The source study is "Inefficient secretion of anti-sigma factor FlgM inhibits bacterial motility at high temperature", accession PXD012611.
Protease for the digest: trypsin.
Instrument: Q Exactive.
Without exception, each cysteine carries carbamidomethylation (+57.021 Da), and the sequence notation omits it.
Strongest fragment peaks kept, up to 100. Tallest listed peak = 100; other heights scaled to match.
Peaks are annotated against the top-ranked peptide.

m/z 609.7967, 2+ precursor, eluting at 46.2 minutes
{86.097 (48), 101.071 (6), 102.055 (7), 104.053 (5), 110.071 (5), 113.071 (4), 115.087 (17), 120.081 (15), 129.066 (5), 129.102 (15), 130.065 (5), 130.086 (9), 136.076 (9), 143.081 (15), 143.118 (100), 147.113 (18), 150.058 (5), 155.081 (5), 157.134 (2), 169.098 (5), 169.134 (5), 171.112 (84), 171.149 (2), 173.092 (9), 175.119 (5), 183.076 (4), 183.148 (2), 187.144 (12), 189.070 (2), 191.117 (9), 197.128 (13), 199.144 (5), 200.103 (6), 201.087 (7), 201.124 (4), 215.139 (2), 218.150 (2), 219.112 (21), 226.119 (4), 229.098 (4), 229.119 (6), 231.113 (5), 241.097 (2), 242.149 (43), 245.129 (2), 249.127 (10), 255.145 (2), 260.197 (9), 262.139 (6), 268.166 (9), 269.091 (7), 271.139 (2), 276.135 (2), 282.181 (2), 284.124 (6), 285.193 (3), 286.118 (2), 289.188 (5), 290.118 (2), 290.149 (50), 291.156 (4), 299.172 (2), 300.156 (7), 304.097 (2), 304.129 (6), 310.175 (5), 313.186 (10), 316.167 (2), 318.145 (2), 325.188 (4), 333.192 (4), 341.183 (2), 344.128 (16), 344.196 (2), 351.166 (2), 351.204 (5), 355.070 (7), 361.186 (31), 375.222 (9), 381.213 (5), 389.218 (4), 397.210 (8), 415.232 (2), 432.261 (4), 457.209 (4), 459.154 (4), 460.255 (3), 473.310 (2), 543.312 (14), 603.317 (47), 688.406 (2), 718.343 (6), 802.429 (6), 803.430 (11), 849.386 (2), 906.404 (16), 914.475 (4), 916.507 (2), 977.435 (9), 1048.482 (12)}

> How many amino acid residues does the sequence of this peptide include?
Its length is 12 residues.

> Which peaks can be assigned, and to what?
[(147.113, "y1"), (260.197, "y2"), (375.222, "y3"), (603.317, "y5"), (718.343, "y6"), (849.386, "y7"), (906.404, "y8"), (977.435, "y9"), (1048.482, "y10"), (171.112, "b2"), (242.149, "b3"), (313.186, "b4"), (129.102, "y1-H2O"), (130.086, "y1-NH3"), (351.166, "y6-NH3++"), (143.118, "a2"), (285.193, "a4"), (101.071, "int(AG-CO)"), (115.087, "int(AA-CO)"), (129.066, "int(AG)"), (143.081, "int(AA)"), (189.070, "int(GM)"), (200.103, "int(AAG)"), (201.124, "int(DL-CO)"), (229.098, "int(PM)"), (229.119, "int(DL)"), (299.172, "int(VAAG)"), (304.097, "int(GMN(deam))"), (344.128, "int(MN(deam)P)"), (457.209, "int(PMDL)"), (459.154, "int(N(deam)PMD)"), (86.097, "imm L/I"), (104.053, "imm M")]

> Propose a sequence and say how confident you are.
AVAAGMN(deam)PMDLK - 99%

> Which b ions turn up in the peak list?
b2, b3 and b4.

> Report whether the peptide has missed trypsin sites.
Zero.

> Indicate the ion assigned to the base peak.
That's a2 at m/z 143.118, in other words the first 2 residues (AV), charge 1+, minus CO.